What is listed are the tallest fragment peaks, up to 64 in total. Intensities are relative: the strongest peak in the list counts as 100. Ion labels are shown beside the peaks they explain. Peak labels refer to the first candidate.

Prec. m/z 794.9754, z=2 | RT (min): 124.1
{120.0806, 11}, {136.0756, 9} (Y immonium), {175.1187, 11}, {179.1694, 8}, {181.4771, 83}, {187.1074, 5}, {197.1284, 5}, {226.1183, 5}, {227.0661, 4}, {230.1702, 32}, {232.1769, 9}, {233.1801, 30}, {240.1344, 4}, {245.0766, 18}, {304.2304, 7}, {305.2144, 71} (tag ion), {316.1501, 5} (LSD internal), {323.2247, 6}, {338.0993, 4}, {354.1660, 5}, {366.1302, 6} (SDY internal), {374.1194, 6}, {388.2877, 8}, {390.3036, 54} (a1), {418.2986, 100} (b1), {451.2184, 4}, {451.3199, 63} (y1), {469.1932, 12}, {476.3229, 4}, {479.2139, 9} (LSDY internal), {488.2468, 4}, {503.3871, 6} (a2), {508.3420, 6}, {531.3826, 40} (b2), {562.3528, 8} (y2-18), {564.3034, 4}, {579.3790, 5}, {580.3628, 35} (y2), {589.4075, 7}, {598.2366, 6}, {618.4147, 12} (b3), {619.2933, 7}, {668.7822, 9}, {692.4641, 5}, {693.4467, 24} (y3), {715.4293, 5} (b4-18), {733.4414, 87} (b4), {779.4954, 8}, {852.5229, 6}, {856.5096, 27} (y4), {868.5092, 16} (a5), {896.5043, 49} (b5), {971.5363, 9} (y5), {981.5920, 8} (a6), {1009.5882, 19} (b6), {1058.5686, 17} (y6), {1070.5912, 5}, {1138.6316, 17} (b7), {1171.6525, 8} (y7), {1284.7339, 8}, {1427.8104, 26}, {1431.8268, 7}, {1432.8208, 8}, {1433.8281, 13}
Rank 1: [TMTpro]-LLSDYIEK[TMTpro] (very high)
Mods: a TMTpro tag on the N-terminus and a TMTpro tag on K8
Matched intensity: 63%
Bonds covered: 7 of 7
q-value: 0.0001
Neutral mass: 1587.936 Da
Residues the ladder does not order: none

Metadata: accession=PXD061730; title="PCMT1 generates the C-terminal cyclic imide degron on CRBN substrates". Species listed for the study: Homo sapiens and Mus musculus. Sample conditions: run type: fraction series; material: hippocampus; tmt channels: wild type and Crbn knockout mice (4 each); fraction: 14. Proteins were digested with trypsin. The measurements used Orbitrap Eclipse as the mass spectrometer and HCD for fragmentation.